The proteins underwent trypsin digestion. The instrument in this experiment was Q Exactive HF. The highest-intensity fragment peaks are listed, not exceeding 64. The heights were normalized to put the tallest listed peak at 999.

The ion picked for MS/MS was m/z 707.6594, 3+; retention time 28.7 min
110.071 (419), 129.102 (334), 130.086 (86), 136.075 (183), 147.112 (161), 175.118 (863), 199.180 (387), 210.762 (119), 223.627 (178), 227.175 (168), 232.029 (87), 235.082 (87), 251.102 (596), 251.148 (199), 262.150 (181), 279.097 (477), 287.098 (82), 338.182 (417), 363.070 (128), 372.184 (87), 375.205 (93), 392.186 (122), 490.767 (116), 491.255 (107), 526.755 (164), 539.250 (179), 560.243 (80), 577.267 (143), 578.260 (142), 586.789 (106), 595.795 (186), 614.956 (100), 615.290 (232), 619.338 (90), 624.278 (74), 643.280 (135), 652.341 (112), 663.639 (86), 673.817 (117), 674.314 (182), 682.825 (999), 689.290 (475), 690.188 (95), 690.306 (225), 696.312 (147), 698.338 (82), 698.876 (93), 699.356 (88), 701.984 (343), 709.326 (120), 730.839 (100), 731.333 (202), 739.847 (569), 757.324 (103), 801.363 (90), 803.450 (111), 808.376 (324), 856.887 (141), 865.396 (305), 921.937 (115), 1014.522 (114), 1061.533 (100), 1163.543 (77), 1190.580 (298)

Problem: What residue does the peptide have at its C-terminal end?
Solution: The residue is arginine (R).

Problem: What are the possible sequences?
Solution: DYLNHNPTNPHWADRDR
Chance of being right: 0.99

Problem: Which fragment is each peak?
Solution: 682.825 (y11++), 175.118 (y1), 251.102 (a2), 739.847 (y12++), 279.097 (b2), 110.071 (Imm-H), 701.984 (p-NH3+++), 808.376 (y13++), 865.396 (y14++), 615.290 (a5), 731.333 (y12-NH3++), 136.075 (Imm-Y), 674.314 (y11-NH3++), 223.627 (y3++), 526.755 (y8++), 577.267 (y14+++), 856.887 (y14-NH3++), 643.280 (b5), 673.817 (y11-H2O++), 921.937 (y15++), 757.324 (b6), 730.839 (y12-H2O++), 801.363 (y6-NH3)